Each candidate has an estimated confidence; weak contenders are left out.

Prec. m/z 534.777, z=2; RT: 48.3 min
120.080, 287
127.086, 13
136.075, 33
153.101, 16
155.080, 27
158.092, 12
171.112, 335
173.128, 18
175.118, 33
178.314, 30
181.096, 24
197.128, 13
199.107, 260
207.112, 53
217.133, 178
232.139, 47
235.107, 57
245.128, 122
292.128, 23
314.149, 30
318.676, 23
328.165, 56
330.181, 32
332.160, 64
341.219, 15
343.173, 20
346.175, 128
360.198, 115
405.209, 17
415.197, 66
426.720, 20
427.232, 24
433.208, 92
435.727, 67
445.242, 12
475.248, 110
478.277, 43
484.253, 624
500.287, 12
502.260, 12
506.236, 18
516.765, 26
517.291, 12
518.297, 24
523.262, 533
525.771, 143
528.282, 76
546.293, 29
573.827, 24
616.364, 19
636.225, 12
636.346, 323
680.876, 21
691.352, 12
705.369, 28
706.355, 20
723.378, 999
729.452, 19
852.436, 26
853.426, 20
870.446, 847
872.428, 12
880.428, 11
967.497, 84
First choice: TPFSIYQGR [99%]
PTMs: none
Chemical formula: C49H73N13O14
Share of listed intensity explained: 94%
Bond coverage: 8 of 8
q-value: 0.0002
Ions assigned:
- immonium F, 120.080
- immonium Y, 136.075
- y1-NH3, 158.092
- a2, 171.112
- y1, 175.118
- b2-H2O, 181.096
- b2, 199.107
- internal FS-CO, 207.112
- internal PF-CO, 217.133
- y2, 232.139
- internal FS, 235.107
- internal PF, 245.128
- internal YQ, 292.128
- internal PFS-H2O, 314.149
- y5²⁺, 318.676
- b3-H2O, 328.165
- internal PFS, 332.160
- y3-NH3, 343.173
- b3, 346.175
- y3, 360.198
- a4, 405.209
- b4-H2O, 415.197
- y7-H2O²⁺, 426.720
- b4, 433.208
- y7²⁺, 435.727
- internal PFSI, 445.242
- y8-H2O²⁺, 475.248
- y8²⁺, 484.253
- y4-NH3, 506.236
- a5, 518.297
- y4, 523.262
- precursor-H2O²⁺, 525.771
- b5-H2O, 528.282
- b5, 546.293
- y5, 636.346
- y6-H2O, 705.369
- y6-NH3, 706.355
- y6, 723.378
- y7-H2O, 852.436
- y7-NH3, 853.426
- y7, 870.446
- y8, 967.497

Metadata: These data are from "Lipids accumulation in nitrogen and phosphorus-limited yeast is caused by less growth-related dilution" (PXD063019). Species listed for the study: Yarrowia lipolytica and Rhodotorula toruloides. Sample details: strain: IFO0880; material: cells; method: label-free data-dependent acquisition, Orbitrap Fusion Lumos. The proteins had been digested by trypsin. Spectra were acquired by HCD fragmentation.